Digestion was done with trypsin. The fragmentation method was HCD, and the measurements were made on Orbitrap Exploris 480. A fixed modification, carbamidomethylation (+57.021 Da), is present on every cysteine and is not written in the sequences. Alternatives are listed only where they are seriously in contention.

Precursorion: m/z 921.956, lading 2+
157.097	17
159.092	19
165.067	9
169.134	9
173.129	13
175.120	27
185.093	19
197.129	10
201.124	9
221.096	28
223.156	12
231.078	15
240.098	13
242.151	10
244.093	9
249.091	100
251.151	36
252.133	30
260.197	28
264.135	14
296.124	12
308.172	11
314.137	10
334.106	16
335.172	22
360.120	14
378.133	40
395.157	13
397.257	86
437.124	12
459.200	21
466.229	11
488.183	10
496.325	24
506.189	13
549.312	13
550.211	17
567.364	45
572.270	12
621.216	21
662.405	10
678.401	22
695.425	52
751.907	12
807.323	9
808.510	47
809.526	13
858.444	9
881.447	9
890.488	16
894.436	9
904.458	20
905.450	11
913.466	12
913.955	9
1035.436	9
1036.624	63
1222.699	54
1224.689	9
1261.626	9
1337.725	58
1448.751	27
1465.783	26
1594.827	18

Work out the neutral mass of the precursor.
Subtract 1.00728 from the m/z and multiply the result by 2: 1841.897 Da.

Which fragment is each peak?
260.20 -> y2, 397.26 -> y3, 496.33 -> y4, 567.36 -> y5, 695.43 -> y6, 808.51 -> y7, 1036.62 -> y9, 1222.70 -> y10, 1337.73 -> y11, 1465.78 -> y12, 1594.83 -> y13, 249.09 -> b2, 378.13 -> b3, 506.19 -> b4, 621.22 -> b5, 678.40 -> y6-17, 1448.75 -> y12-17, 185.09 -> b2-64, 231.08 -> b2-18, 314.14 -> b3-64, 360.12 -> b3-18, 488.18 -> b4-18, 221.10 -> a2, 223.16 -> int. HL-28, 242.15 -> int. IQ, 244.09 -> int. QD, 251.15 -> int. HL, 308.17 -> int. AVH, 159.09 -> Imm-W

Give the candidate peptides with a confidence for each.
M(ox)TEQDWDLIQAVHLK
Probability: 0.99
Could also be: nothing close

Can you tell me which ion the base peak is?
m/z 249.091: b2, the first 2 residues (MT), charge 1+.

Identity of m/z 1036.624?
m/z 1036.624: y9, the last 9 residues (DLIQAVHLK), charge 1+.

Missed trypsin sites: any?
There are none.

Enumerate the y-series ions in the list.
y2, y3, y4, y5, y6, y7, y9, y10, y11, y12 and y13.